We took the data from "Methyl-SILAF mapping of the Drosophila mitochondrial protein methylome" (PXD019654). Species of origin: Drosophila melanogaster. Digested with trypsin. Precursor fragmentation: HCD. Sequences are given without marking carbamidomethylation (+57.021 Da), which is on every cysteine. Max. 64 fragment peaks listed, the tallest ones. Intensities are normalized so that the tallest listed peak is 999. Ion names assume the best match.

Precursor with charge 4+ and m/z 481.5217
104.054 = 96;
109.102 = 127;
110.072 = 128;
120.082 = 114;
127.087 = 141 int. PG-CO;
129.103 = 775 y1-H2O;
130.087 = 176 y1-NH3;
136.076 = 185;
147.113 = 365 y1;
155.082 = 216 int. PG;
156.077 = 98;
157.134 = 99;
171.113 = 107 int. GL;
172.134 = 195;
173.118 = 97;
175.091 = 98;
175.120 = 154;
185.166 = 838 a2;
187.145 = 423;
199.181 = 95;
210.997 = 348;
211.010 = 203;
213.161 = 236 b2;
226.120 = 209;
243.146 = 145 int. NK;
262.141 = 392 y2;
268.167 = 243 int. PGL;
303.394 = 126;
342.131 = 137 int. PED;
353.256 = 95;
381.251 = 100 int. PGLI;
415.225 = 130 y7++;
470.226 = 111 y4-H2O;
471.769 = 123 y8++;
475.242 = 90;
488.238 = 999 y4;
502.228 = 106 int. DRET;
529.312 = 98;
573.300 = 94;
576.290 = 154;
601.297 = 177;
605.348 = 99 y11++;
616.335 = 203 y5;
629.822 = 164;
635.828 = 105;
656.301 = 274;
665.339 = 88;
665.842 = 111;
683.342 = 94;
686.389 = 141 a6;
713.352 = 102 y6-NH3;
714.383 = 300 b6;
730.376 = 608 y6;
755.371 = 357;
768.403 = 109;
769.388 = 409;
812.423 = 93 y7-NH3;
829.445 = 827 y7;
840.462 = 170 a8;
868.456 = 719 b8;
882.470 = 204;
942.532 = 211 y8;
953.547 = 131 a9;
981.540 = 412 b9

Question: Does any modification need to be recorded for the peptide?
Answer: No modification to report.

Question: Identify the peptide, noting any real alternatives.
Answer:
1. IVDRETPGLIVNKPEDK - near certain